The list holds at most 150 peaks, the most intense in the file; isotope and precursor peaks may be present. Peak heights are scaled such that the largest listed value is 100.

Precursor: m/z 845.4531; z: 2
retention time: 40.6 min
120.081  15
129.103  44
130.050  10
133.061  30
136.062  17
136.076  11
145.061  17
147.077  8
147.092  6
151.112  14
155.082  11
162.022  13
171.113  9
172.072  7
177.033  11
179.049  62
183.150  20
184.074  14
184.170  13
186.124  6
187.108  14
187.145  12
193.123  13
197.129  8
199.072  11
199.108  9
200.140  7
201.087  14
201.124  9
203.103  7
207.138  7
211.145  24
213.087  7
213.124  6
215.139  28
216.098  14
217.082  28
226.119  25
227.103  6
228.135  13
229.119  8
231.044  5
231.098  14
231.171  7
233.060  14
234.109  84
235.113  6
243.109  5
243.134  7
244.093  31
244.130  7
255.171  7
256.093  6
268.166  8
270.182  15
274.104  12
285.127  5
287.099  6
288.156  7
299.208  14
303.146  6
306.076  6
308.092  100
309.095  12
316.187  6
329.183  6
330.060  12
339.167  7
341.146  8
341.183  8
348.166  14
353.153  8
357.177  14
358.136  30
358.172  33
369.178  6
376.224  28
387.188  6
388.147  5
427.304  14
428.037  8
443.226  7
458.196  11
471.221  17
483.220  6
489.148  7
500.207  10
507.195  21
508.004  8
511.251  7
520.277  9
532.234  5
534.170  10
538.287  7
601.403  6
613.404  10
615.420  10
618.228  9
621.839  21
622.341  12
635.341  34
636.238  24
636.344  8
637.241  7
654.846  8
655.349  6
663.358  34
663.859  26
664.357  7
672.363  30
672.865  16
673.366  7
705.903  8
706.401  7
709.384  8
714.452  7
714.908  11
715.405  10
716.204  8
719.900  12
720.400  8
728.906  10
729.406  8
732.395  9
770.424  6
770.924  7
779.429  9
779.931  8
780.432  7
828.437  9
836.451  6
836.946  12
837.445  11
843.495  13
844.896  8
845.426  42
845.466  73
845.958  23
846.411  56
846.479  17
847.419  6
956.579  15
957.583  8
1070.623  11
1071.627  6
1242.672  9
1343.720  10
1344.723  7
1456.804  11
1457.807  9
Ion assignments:
y2+: 234.109
b13-H2O++: 663.358
y1+: 133.061
b13++: 672.363
y2-NH3+: 217.082
b13-H2O++ isotope: 663.859
b12++: 621.839
b13++ isotope: 672.865
b9+: 956.579
int(ELN): 357.177
y2-H2O+: 216.098
b3+: 299.208
b4+: 427.304
b8+: 843.495
int(GDT): 274.104
p-NH3++: 836.946
b14-H2O++: 719.900
b12++ isotope: 622.341
b10+: 1070.623
p-NH3++ isotope: 837.445
b14+: 1456.804
b6+: 613.404
b13+: 1343.720
b14++: 728.906
b15++: 779.429
b12+: 1242.672
b14+ isotope: 1457.807
b14-H2O++ isotope: 720.400
b9+ isotope: 957.583
b14++ isotope: 729.406
b15++ isotope: 779.931
b7+: 714.452
b13++ 2nd isotope: 673.366
b15++ 2nd isotope: 780.432
int(SVT): 288.156
b13+ isotope: 1344.723
b13-H2O++ 2nd isotope: 664.357
int(ELN-H2O): 339.167
b15-H2O++ isotope: 770.924
y3-H2O+: 329.183
int(GDTI): 387.188
p-H2O++: 836.451
b15-H2O++: 770.424
int(GDT-H2O): 256.093
int(TIT): 316.187
int(NGD): 287.099
y2+ isotope: 235.113
b10+ isotope: 1071.627
b2+: 186.124
int(NGDT): 388.147
Candidates, best first:
- KGIKSVTELNGDTITN: 99%
Calculated monoisotopic mass: 1688.8945 Da
Explained intensity: 31%
Bond coverage: 12 of 15
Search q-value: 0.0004
Protein's organism: Mus musculus
Neutral mass: 1688.892 Da
Residues whose order the peaks leave open: K1-G2, S5-V6, G11-D12

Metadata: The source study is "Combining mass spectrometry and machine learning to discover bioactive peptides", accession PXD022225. The sample was prepared from Mus musculus. Digestion: none; peptides measured without protease treatment. The method of fragmentation was HCD.